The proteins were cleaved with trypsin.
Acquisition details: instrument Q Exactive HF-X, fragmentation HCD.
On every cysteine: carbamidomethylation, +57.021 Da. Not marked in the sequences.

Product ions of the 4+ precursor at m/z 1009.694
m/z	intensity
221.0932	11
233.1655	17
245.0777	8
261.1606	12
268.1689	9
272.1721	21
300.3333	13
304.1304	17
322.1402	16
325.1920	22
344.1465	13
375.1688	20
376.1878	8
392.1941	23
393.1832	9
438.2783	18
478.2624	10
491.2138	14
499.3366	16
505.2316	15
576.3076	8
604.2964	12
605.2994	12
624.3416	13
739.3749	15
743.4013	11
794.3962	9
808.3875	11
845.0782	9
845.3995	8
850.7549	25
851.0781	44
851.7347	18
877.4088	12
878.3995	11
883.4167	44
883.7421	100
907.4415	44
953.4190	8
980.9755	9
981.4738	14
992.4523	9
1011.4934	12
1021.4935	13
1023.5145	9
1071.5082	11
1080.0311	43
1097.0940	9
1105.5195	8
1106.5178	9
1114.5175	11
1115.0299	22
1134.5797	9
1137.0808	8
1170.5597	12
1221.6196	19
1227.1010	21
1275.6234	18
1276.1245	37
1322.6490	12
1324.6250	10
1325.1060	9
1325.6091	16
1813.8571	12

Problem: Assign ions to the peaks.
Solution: 272.1721 y2; 499.3366 y4; 743.4013 y6; 1021.4935 y8; 1134.5797 y9; 1221.6196 y10; 1322.6490 y11; 794.3962 y14 2+; 1813.8571 y16; 907.4415 y16 2+; 605.2994 y16 3+; 980.9755 y17 2+; 1080.0311 y19 2+; 1324.6250 y23 2+; 883.4167 y23 3+; 261.1606 b2; 376.1878 b3; 505.2316 b4; 604.2964 b5; 1071.5082 y19-NH3 2+; 1114.5175 y20-H3PO4 2+; 1227.1010 y22-H3PO4 2+; 1275.6234 y23-H3PO4 2+; 233.1655 a2; 576.3076 a5; 344.1465 DEV internal; 491.2138 FDEV internal; 981.4738 y17 2+ isotope; 1276.1245 y23-H3PO4 2+ isotope

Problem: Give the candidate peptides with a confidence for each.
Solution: IFDEVMGCFSDSPPQS(ph)PTFPEAGHTSLYDEDKVPR
ID confidence: good, 95%
Could also be: -

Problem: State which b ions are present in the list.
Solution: b2, b3, b4 and b5.